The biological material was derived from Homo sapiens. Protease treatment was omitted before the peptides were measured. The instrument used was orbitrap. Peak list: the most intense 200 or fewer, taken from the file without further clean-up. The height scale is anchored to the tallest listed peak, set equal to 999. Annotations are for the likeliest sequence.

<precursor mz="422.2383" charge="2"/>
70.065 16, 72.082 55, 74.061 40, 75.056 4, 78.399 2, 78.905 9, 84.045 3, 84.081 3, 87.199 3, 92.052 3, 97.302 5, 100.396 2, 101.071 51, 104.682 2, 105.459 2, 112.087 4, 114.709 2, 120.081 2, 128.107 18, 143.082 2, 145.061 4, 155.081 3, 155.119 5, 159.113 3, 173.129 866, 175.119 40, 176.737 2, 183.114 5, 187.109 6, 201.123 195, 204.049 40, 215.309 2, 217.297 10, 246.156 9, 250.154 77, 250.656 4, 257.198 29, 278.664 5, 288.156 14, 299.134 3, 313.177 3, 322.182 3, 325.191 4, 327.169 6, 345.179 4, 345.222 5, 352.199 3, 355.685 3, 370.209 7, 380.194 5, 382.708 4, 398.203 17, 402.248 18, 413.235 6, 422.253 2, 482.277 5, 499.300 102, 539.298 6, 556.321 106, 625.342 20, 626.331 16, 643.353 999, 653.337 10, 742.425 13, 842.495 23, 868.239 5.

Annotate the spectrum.
  175.119 y1
  246.156 y2
  345.222 y3
  402.248 y4
  499.300 y5
  250.154 y5++
  556.321 y6
  278.664 y6++
  643.353 y7
  322.182 y7++
  742.425 y8
  201.123 b2
  288.156 b3
  345.179 b4
  482.277 y5-NH3
  539.298 y6-NH3
  625.342 y7-H2O
  626.331 y7-NH3
  313.177 y7-H2O++
  183.114 b2-H2O
  327.169 b4-H2O
  74.061 a1
  173.129 a2
  413.235 precursor-H2O++
  145.061 SG internal
  155.081 GP internal
  159.113 VS-CO internal
  187.109 VS internal
  299.134 SGPG internal
  70.065 P immonium
  72.082 V immonium
  112.087 R-NH3 immonium
  250.656 y5++ 13C

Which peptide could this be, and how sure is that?
TVSGPGVAR (99%)

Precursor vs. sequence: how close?
Calculated m/z 422.2378 implies an error of +1.2 ppm.

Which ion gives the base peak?
The identity of the m/z 643.353 peak is y7: the last 7 residues (SGPGVAR), charge 1+.

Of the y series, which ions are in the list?
y1, y2, y3, y4, y5, y6, y7 and y8.

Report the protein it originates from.
CDK5 and ABL1 enzyme substrate 1 (CABLES1, Q8TDN4), residues 156 to 164.